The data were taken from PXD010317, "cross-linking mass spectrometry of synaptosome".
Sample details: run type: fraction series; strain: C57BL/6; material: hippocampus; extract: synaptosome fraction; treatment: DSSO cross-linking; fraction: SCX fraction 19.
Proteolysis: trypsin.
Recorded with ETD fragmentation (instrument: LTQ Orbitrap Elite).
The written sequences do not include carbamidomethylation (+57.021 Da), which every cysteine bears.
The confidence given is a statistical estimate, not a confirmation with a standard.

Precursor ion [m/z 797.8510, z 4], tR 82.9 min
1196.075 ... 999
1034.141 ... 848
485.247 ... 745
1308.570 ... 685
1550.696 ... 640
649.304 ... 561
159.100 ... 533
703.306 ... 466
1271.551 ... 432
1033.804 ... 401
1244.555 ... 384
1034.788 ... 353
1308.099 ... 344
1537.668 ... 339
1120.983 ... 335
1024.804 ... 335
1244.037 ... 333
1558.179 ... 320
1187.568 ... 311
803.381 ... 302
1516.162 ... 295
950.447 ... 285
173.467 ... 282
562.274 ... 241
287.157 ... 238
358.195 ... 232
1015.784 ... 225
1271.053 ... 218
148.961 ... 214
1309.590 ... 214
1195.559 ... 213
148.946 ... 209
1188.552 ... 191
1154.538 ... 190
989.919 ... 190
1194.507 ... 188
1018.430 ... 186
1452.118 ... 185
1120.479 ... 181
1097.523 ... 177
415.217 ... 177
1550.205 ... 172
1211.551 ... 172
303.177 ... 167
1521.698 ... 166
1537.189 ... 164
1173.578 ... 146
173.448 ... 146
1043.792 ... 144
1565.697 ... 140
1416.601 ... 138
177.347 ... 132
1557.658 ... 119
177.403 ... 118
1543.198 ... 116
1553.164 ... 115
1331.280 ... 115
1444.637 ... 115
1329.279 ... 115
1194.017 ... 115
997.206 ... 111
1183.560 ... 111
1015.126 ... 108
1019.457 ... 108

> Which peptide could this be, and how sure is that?
ERVCSGPFFGGAACQGPQDEYRQCGAQR [secure]

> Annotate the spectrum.
649.304  c5
159.100  z1
703.306  z6
1271.551  z23(2+) isotope
1120.983  z20(2+) isotope
1244.037  c22(2+)
803.381  c7
1516.162  c27(2+)
950.447  c8
562.274  c4
287.157  z2
358.195  z3
1271.053  z23(2+)
1154.538  c10
989.919  z17(2+)
1018.430  z18(2+)
1452.118  c26(2+)
1120.479  z20(2+)
1097.523  c9
415.217  z4
1211.551  c11
303.177  c2
1416.601  c25(2+)
1194.017  z21(2+)
1015.126  z27(3+)

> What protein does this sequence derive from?
Adhesion G protein-coupled receptor B1 (Adgrb1, Q3UHD1), residues 546 to 573.

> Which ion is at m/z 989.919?
Ion: z17(2+). m/z: 989.919. Corresponds to the last 17 residues (AACQGPQDEYRQCGAQR), charge 2+.

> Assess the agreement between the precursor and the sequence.
Against the calculated m/z of 797.8515, the error is -0.7 ppm.